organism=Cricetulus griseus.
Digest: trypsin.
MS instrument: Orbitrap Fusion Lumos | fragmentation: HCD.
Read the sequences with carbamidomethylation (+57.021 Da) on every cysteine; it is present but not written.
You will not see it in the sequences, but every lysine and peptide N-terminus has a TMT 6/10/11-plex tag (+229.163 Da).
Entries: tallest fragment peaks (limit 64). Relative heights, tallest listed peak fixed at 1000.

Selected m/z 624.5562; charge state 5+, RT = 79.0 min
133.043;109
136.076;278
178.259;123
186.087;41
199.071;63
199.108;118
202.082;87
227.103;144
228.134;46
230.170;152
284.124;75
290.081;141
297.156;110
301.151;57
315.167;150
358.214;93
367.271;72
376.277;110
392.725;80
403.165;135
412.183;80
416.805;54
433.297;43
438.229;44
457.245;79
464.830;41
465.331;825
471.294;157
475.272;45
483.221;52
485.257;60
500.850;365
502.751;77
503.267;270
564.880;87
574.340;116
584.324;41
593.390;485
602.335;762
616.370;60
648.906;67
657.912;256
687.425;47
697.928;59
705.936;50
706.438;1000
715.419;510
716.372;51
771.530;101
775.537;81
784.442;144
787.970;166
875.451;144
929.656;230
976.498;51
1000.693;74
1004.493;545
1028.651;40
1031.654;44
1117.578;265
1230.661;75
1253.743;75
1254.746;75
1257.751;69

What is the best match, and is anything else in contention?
{"DGTVLCELINSLYPEGQAPVKK": "firm, 99%"}

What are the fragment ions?
706.438 -> y9++, 465.331 -> y4++, 602.335 -> b4, 1004.493 -> b7, 715.419 -> b5, 593.390 -> y7++, 500.850 -> y5++, 136.076 -> imm Y, 503.267 -> b3, 1117.578 -> b8, 657.912 -> y8++, 929.656 -> y4, 787.970 -> y10++, 471.294 -> y9+++, 230.170 -> cleaved tag, 315.167 -> INS internal, 875.451 -> b6, 227.103 -> PE internal, 290.081 -> CE internal, 403.165 -> LCE internal, 199.108 -> PE-CO internal, 574.340 -> a4, 376.277 -> y1, 297.156 -> QAP internal, 133.043 -> imm C(cam), 202.082 -> NS internal, 564.880 -> y6++, 412.183 -> PEGQ internal, 1230.661 -> b9, 284.124 -> PEG internal, 1000.693 -> y5, 367.271 -> y2++, 648.906 -> y8-H2O++, 485.257 -> b3-H2O, 697.928 -> y9-NH3++, 416.805 -> y3++, 483.221 -> PEGQA internal, 976.498 -> a7, 687.425 -> a5, 228.134 -> IN internal, 475.272 -> a3, 186.087 -> GQ internal, 584.324 -> b4-H2O

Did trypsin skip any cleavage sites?
Cleavage was missed after K21, for a total of 1.

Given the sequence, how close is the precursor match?
Referenced to the computed m/z of 624.5543, the error is +3.0 ppm.

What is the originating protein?
Transgelin (Tagln2, G3H7Z2), residues 58 to 79; the same sequence is also encoded elsewhere (other genes: 1).

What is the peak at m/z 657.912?
The ion y8++ accounts for m/z 657.912: the last 8 residues (EGQAPVKK), charge 2+.